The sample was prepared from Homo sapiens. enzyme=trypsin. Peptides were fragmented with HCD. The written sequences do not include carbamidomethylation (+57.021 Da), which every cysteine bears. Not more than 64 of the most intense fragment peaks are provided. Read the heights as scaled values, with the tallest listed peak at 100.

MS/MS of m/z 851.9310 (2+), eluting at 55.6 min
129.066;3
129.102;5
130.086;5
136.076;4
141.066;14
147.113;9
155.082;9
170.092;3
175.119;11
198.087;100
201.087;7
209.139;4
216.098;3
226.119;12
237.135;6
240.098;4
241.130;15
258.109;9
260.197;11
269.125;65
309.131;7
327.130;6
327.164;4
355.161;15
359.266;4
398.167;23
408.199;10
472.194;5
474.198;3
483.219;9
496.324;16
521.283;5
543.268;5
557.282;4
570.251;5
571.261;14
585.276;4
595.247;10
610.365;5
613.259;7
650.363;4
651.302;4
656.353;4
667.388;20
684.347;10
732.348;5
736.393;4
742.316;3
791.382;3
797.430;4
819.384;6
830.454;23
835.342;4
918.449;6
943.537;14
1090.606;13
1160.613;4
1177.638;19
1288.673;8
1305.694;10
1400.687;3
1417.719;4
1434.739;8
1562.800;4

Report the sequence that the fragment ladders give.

The 2+ precursor ion, m/z 851.9310, has neutral mass 1701.847 Da.

The y series is read from the C-terminus and starts from water plus a proton (19.018):
y1 147.113: +128.095 = K
y2 260.197: +113.084 = L/I
y3 359.266: +99.069 = V
y4 496.324: +137.058 = H
y5 610.365: +114.041 = N
y6 667.388: +57.023 = G
y7 830.454: +163.066 = Y
y8 943.537: +113.083 = L/I
y9 1090.606: +147.069 = F
y10 1177.638: +87.032 = S
y11 1305.694: +128.056 = Q
y12 1434.739: +129.045 = E
y 1562.800: +128.061 = a gap that may be Q, or A + G (this step gives no order)
Subtract the last y ion from the whole peptide (MH+): 140.05 = P with the terminal +43.01

b series, reading in from the N-terminus, initial value a proton (1.007):
b1 141.066: +140.059 = P with the terminal +43.01
b2 198.087: +57.021 = G
b3 269.125: +71.038 = A
b4 398.167: +129.042 = E
b6 613.259: +215.092 = a gap that may be N + T, or Q + S (this step gives no order)

So the match is (carb)-PGAEQSFLYGNHVLK, and its mass works out to 1701.847 Da. The steps do not tell L from I, so the letters chosen there are not shown by the ladders.

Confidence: near certain
Explained peaks:
b2+: 198.09
b3+: 269.13
y7+: 830.45
b4+: 398.17
y6+: 667.39
y10+: 1177.64
y4+: 496.32
a3+: 241.13
y8+: 943.54
b1+: 141.07
y9+: 1090.61
y2+: 260.20
b6-H2O+: 595.25
y11+: 1305.69
internal GNHV: 408.20
internal EQ: 258.11
y1+: 147.11
y11-NH3+: 1288.67
y12+: 1434.74
internal GNH: 309.13
b6+: 613.26
internal AE: 201.09
internal HV: 237.14
y1-H2O+: 129.10
internal YGNH: 472.19
y5+: 610.37
y1-NH3+: 130.09
internal EQ-H2O: 240.10
y14+: 1562.80
internal HV-CO: 209.14
y3+: 359.27
y12-NH3+: 1417.72
y10-NH3+: 1160.61
imm(Y): 136.08
y6-NH3+: 650.36
internal QS: 216.10
internal GA: 129.07
a2+: 170.09
b7-H2O+: 742.32